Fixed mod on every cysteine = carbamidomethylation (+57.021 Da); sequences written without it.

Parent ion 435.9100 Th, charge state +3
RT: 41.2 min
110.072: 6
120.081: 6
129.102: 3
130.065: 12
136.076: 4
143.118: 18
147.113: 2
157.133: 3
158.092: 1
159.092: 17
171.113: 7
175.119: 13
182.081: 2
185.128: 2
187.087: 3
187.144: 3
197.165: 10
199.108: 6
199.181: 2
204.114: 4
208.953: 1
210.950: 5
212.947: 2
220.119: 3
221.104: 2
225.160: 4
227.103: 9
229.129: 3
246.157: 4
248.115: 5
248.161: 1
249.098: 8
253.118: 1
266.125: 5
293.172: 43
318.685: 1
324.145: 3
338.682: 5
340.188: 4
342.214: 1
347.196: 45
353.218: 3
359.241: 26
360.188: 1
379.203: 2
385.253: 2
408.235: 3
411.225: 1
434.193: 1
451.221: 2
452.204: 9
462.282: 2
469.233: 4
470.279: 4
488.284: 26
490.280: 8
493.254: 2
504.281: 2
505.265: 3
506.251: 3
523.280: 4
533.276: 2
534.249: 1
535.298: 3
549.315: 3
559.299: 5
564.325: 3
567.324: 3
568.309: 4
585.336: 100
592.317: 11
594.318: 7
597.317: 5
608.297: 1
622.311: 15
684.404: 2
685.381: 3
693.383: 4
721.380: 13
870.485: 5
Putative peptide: GLQHWVPELAR
Estimated confidence: 90%
Modified residues: none
Molecular formula: C60H92N18O15
Monoisotopic mass: 1304.6990 Da
Precursor error: +7.0 ppm
Explained intensity: 64%
Source protein: Lactadherin (MFGE8, Q08431)
Residues: 97-107
Precursor neutral mass: 1304.708 Da
Order not shown by the fragments: G1-L2
What each peak is:
585.336	y5
293.172	y5++
488.284	y4
359.241	y3
143.118	a2
159.092	imm(W)
622.311	b5
721.380	b6
175.119	y1
227.103	PE internal
452.204	QHW internal
594.318	a5
171.113	b2
110.072	imm(H)
199.108	PE-CO internal
870.485	y7
266.125	QH internal
559.299	y9-H2O++
246.157	y2
568.309	y9++
693.383	a6
340.188	PEL internal
567.324	y5-H2O
324.145	HW internal
229.129	y2-NH3
157.133	LA-CO internal
684.404	y6
379.203	y9+++
185.128	LA internal
504.281	y8++
342.214	y3-NH3
158.092	y1-NH3
411.225	PELA internal

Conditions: Species: Homo sapiens. Method used for fragmentation: HCD.